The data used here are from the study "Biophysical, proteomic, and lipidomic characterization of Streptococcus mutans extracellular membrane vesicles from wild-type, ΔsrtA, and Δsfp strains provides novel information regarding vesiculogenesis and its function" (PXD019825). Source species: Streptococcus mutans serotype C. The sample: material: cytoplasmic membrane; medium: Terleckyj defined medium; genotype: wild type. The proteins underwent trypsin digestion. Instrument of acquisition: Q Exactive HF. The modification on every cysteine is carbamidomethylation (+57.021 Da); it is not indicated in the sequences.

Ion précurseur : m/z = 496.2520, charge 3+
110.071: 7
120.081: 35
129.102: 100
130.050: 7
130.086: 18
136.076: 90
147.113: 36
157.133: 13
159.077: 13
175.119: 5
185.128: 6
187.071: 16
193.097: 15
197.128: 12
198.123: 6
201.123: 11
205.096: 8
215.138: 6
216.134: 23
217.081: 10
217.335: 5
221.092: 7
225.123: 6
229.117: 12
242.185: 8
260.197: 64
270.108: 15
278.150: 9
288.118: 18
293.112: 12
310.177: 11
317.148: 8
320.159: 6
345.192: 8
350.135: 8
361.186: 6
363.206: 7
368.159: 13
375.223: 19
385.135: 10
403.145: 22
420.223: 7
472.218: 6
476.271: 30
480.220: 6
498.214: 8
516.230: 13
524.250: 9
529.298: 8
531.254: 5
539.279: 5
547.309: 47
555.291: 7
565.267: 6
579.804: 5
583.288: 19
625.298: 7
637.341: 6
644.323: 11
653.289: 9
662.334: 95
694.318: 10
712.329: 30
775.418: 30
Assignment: SKFGYELDATDLK
Probability correct: 0.99
Elemental formula: C67H103N15O23 | Theoretical neutral mass: 1485.7351 Da | Precursor error: -0.6 ppm | Matched intensity: 81% | Cleavages seen: 11 of 12 | Observed mass: 1485.734 Da | Order not shown by the fragments: S1-K2
Peaks accounted for: 120.081 Imm-F | 129.102 y1-H2O | 130.086 y1-NH3 | 136.076 Imm-Y | 147.113 y1 | 159.077 int DA-CO | 187.071 int DA | 193.097 int GY-CO | 198.123 b2-H2O | 201.123 int LD-CO | 205.096 int FG | 216.134 b2 | 217.081 int TD | 221.092 int GY | 229.117 int LD | 242.185 y2-H2O | 260.197 y2 | 270.108 int DAT-H2O | 288.118 int DAT | 293.112 int YE | 345.192 b3-H2O | 350.135 int GYE | 363.206 b3 | 368.159 int FGY | 375.223 y3 | 403.145 int DATD | 420.223 b4 | 476.271 y4 | 529.298 y5-H2O | 547.309 y5 | 555.291 a5 | 583.288 b5 | 644.323 y6-H2O | 662.334 y6 | 694.318 b6-H2O | 712.329 b6 | 775.418 y7